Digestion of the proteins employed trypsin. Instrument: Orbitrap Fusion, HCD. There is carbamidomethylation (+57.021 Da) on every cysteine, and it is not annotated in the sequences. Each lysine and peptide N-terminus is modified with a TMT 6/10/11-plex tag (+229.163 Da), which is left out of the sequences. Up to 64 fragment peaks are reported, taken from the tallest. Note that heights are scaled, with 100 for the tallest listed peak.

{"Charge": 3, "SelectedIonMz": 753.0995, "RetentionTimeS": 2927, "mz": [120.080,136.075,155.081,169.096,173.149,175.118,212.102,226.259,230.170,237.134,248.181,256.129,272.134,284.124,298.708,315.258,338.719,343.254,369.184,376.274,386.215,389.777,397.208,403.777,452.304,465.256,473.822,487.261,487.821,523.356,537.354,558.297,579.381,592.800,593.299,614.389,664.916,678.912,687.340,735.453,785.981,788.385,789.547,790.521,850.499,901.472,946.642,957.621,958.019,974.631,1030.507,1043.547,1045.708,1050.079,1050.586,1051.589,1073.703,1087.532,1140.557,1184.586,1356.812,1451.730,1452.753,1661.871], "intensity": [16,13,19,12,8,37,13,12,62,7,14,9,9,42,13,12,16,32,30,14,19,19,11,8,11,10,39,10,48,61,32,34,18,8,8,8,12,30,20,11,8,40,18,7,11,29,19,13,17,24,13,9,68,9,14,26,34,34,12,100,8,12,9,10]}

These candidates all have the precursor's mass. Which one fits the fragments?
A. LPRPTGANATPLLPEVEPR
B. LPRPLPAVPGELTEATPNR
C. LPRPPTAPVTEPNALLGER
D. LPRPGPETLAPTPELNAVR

LPRPLPAVPGELTEATPNR, choice B. b and y ions matched in the spectrum: 5 for A, 28 for B, 6 for C and 5 for D.

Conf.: 0.99
Peak labels: 155.081 (internal-PG), 169.096 (internal-PA), 175.118 (y1), 212.102 (internal-PN), 230.170 (cleaved tag), 272.134 (y2-NH3), 284.124 (internal-PGE), 298.708 (b3++), 315.258 (a1), 338.719 (b4-NH3++), 343.254 (b1), 369.184 (y3-NH3), 386.215 (y3), 397.208 (internal-PGEL), 403.777 (b5++), 452.304 (b6++), 487.261 (y4), 487.821 (b7++), 537.354 (b8++), 558.297 (y5), 579.381 (b3-NH3), 592.800 (y11++), 593.299 (y11++ isotope), 614.389 (b10++), 678.912 (b11++), 687.340 (y6), 735.453 (b12++), 785.981 (b13++), 788.385 (y7), 850.499 (b14++), 901.472 (y8), 946.642 (a7), 958.019 (y18++), 974.631 (b7), 1030.507 (y9), 1045.708 (a8), 1073.703 (b8), 1087.532 (y10), 1184.586 (y11), 1356.812 (b11), 1451.730 (y14), 1661.871 (y16)